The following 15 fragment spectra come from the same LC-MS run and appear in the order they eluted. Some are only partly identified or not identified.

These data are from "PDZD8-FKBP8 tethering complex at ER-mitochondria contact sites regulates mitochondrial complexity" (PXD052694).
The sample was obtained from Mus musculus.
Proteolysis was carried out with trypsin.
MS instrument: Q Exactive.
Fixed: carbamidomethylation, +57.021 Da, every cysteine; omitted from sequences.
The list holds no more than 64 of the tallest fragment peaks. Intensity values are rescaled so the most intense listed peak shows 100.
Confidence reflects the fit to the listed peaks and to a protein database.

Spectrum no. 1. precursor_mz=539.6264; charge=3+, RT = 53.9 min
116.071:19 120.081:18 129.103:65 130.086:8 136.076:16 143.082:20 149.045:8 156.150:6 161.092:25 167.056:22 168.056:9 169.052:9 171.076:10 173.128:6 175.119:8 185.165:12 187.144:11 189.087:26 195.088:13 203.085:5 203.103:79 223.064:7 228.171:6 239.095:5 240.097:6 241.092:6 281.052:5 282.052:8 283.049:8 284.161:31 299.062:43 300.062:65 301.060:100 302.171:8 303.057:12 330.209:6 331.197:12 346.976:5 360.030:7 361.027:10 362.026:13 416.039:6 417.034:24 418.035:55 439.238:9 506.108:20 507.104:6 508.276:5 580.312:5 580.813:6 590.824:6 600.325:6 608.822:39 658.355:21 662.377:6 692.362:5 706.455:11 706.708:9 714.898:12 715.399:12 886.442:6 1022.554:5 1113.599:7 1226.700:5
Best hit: unknown

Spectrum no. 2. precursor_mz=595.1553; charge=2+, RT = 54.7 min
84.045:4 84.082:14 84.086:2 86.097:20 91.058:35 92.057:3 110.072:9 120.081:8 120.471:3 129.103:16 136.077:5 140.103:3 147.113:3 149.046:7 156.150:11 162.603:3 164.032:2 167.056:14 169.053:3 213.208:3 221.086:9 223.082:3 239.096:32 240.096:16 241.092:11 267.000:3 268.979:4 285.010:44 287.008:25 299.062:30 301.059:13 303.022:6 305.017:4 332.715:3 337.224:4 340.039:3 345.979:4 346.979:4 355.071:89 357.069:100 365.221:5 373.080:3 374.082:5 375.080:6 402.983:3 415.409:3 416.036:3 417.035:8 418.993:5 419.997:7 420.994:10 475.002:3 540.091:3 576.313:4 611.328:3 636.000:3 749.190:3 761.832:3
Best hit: unassigned

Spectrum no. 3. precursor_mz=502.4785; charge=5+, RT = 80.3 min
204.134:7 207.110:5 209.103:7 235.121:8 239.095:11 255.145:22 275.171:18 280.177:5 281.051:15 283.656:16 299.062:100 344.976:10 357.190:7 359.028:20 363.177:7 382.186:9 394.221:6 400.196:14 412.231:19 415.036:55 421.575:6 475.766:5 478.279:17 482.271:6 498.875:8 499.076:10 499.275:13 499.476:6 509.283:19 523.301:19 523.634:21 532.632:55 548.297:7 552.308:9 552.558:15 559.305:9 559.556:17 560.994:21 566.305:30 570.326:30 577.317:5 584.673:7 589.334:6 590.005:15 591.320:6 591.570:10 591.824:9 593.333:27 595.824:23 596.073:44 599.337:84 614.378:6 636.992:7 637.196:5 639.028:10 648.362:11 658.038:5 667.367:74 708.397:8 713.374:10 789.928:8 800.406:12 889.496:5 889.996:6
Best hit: VFRRYVEVGRVAYISFGPHAGK
Confidence: high, 99%
Modifications: none
Elemental formula: C117H178N34O28
Mass error: +0.5 ppm
Peak annotations:
204.134: y2
275.171: y3
412.231: y4
509.283: y5
255.145: y5(2+)
566.305: y6
283.656: y6(2+)
713.374: y7
357.190: y7(2+)
800.406: y8
280.177: b4(2+)
475.766: b7(2+)
421.575: b10(3+)
478.279: b12(3+)
532.632: b13(3+)
570.326: b14(3+)
599.337: b15(3+)
648.362: b16(3+)
667.367: b17(3+)
394.221: y4-H2O
708.397: b12-NH3(2+)
789.928: b13-NH3(2+)
889.496: b15-H2O(2+)
889.996: b15-NH3(2+)
498.875: prec-H2O(5+)
499.076: prec-NH3(5+)
209.103: internal HA
235.121: internal PH
363.177: internal GPHA
499.275: prec-NH3(5+) 13C
499.476: prec-NH3(5+) 13C2

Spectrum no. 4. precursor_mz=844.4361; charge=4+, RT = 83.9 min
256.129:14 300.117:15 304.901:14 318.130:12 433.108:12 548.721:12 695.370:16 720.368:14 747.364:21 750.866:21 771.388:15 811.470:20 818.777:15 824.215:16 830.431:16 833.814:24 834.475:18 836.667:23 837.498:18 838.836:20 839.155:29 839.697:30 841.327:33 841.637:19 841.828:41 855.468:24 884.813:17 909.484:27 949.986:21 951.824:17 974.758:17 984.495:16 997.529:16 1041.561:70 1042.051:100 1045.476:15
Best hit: none found

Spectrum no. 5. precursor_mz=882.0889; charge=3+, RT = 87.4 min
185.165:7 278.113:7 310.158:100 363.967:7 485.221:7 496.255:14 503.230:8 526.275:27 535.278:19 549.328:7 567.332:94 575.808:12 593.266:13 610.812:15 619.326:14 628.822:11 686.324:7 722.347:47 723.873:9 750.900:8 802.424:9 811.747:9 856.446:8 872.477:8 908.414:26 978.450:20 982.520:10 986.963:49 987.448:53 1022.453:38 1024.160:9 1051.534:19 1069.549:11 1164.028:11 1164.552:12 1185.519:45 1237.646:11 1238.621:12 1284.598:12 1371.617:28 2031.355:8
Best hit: unknown

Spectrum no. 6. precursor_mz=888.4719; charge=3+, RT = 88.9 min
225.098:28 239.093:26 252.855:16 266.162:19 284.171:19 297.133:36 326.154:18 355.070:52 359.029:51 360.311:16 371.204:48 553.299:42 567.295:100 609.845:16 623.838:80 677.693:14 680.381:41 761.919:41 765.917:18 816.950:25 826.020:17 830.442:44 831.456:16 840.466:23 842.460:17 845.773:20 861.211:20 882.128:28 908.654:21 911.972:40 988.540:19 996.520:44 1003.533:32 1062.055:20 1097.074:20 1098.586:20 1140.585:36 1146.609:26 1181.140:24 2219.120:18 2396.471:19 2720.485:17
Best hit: unidentified

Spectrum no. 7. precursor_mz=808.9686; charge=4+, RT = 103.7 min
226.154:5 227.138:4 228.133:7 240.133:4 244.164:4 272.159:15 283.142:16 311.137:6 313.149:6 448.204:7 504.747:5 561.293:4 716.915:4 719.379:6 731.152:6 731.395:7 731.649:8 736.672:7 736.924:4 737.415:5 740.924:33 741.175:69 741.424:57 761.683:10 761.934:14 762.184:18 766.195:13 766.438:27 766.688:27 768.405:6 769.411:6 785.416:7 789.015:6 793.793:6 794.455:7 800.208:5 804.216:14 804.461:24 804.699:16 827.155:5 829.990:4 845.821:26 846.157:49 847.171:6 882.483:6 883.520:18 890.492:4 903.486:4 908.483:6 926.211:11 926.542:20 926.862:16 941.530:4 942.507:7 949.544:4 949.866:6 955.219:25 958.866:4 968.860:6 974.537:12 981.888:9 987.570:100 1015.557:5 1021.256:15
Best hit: not identified

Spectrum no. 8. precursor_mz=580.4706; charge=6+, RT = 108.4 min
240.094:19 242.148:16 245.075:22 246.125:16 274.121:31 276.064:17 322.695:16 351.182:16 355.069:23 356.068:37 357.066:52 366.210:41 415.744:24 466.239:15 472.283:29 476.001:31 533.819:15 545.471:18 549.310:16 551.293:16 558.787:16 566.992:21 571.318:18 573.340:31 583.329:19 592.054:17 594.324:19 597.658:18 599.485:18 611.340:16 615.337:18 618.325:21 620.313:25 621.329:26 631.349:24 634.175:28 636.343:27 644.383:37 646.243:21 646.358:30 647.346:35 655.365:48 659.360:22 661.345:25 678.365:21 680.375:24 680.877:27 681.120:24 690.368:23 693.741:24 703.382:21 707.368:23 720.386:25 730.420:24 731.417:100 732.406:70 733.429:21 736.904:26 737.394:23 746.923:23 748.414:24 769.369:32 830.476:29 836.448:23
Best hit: LCDEQLSSQSHYDFGLRALKSVLVSAGNVKR
Confidence: low, 60%
Alternatives: another sequence or form (low, 40%)
Peak annotations:
573.340: y5
644.383: y6
322.695: y6(2+)
731.417: y7
366.210: y7(2+)
830.476: y8
415.744: y8(2+)
472.283: y9(2+)
274.121: b2
646.243: b5
246.125: a2

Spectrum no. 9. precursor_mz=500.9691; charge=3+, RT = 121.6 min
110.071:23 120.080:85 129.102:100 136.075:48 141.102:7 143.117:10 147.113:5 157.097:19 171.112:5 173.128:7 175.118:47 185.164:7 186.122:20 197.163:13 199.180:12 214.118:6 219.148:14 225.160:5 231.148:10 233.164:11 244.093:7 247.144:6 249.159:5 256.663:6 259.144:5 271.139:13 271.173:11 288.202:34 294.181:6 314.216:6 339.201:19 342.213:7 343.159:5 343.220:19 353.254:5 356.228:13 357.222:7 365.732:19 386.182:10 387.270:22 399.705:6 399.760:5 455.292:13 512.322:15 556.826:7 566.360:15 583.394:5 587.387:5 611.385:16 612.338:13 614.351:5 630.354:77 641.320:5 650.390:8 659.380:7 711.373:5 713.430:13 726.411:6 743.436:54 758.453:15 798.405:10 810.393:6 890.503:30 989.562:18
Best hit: none found

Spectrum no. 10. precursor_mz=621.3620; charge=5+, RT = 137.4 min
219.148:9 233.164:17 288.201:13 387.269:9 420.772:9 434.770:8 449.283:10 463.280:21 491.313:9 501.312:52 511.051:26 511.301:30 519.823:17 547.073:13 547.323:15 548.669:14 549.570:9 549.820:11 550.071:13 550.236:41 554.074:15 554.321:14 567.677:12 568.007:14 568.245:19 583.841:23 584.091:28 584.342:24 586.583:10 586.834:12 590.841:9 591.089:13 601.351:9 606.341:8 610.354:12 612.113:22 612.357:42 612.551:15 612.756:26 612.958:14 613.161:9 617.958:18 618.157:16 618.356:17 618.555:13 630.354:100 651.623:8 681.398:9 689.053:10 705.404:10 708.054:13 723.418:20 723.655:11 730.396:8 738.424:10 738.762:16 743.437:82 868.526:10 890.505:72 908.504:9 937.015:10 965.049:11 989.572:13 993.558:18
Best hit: unknown

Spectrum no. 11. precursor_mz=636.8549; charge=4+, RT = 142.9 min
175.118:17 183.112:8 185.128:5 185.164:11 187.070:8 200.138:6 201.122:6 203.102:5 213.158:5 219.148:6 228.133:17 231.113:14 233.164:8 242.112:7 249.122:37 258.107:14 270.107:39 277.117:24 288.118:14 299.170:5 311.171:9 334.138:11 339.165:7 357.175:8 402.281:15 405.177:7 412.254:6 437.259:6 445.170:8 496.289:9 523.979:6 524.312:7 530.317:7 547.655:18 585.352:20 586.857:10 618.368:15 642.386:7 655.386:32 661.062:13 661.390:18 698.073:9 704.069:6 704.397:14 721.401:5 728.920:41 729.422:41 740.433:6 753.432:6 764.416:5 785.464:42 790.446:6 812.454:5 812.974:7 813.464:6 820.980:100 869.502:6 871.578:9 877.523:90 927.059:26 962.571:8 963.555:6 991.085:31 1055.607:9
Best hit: GTEFEGAVIALFHLLATRTDKVR
Confidence: high, 99%
Modifications: none
Elemental formula: C115H186N32O33
Mass error: +1.8 ppm
Organism: Mus musculus
Peak annotations:
175.118: y1
402.281: y3
530.317: y9(2+)
586.857: y10(2+)
655.386: y11(2+)
437.259: y11(3+)
728.920: y12(2+)
785.464: y13(2+)
523.979: y13(3+)
820.980: y14(2+)
547.655: y14(3+)
877.523: y15(2+)
585.352: y15(3+)
927.059: y16(2+)
962.571: y17(2+)
991.085: y18(2+)
661.062: y18(3+)
1055.607: y19(2+)
704.069: y19(3+)
288.118: b3
270.107: b3-H2O
185.128: internal IA
185.164: internal VI-CO
187.070: internal EG
213.158: internal VI
228.133: internal GAV
249.122: internal EF-CO
258.107: internal EGA
277.117: internal EF
334.138: internal FEG
357.175: internal EGAV
405.177: internal FEGA
524.312: y13(3+) 13C
661.390: y18(3+) 13C
704.397: y19(3+) 13C
729.422: y12(2+) 13C

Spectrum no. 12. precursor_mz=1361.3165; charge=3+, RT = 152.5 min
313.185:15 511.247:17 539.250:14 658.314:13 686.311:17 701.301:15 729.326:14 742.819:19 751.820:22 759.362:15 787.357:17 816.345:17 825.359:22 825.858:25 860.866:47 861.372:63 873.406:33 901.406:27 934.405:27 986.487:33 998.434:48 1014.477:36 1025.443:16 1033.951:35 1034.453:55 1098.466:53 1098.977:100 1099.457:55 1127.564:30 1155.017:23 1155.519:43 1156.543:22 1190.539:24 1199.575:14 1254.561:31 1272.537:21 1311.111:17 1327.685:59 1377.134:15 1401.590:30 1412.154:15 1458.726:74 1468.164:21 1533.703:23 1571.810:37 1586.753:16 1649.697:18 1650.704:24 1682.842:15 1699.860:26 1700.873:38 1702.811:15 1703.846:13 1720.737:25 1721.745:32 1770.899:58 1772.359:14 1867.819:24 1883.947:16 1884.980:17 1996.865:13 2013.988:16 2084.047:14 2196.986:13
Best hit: unknown

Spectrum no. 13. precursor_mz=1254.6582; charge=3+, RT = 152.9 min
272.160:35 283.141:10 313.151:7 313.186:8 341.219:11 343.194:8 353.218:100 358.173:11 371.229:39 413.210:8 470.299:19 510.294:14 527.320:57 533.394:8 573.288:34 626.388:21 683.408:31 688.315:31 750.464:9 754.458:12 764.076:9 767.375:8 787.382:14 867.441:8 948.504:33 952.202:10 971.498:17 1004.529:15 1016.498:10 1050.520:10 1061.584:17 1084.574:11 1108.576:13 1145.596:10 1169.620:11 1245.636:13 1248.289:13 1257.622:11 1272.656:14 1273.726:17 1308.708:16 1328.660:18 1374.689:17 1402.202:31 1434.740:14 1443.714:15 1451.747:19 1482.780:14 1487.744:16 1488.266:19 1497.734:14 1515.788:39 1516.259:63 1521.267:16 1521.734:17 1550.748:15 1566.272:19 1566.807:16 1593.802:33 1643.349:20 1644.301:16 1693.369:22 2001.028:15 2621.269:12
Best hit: none found

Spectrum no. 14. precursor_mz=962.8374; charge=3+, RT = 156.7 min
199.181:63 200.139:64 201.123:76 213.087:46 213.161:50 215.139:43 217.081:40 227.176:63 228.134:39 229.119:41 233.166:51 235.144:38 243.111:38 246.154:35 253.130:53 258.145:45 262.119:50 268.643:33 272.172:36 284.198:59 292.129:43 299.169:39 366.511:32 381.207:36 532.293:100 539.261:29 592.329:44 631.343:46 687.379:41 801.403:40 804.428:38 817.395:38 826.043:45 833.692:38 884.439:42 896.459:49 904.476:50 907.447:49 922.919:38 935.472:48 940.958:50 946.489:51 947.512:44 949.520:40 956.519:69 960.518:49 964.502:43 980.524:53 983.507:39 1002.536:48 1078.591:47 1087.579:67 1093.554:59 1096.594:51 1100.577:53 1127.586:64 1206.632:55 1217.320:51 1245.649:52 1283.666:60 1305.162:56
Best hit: unassigned

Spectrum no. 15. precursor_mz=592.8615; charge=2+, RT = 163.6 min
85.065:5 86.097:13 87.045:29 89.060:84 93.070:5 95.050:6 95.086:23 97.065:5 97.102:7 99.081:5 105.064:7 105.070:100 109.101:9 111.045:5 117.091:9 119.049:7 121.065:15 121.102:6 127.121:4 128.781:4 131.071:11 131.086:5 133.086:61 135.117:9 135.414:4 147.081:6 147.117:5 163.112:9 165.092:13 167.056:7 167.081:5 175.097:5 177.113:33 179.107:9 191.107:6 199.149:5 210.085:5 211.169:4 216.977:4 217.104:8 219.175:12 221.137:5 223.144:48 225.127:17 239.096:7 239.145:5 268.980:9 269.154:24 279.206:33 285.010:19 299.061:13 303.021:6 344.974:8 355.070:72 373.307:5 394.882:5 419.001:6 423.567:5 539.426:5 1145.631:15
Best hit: no peptide assigned